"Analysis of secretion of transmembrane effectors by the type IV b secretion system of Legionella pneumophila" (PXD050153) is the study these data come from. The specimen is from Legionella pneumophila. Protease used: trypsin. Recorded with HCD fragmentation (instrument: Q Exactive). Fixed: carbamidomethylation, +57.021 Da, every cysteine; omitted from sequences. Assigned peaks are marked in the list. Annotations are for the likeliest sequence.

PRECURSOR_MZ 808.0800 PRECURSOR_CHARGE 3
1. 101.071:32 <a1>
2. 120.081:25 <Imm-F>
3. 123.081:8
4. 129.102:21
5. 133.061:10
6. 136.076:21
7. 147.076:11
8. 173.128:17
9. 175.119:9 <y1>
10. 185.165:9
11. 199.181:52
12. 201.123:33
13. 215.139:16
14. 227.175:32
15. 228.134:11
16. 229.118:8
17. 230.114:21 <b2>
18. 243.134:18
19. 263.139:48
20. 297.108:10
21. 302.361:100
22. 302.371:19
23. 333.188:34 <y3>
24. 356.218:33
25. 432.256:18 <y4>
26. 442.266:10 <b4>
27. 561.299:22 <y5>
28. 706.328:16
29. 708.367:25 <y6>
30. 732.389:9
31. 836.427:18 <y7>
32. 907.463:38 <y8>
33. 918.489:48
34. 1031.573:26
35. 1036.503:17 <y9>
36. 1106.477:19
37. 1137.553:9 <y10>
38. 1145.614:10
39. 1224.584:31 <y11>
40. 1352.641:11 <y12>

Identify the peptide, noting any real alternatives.
* QTVISVQNSLQSTEAQFEVGTR, 99%

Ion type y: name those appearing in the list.
y1, y3, y4, y5, y6, y7, y8, y9, y10, y11 and y12.

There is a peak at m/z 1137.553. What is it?
Identity of m/z 1137.553: y10 - the last 10 residues (TEAQFEVGTR), charge 1+.

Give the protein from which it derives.
TolC family outer membrane protein (JBK99_12875, A0A378KD96), residues 365 to 386; the same sequence is also encoded elsewhere (other genes: 3).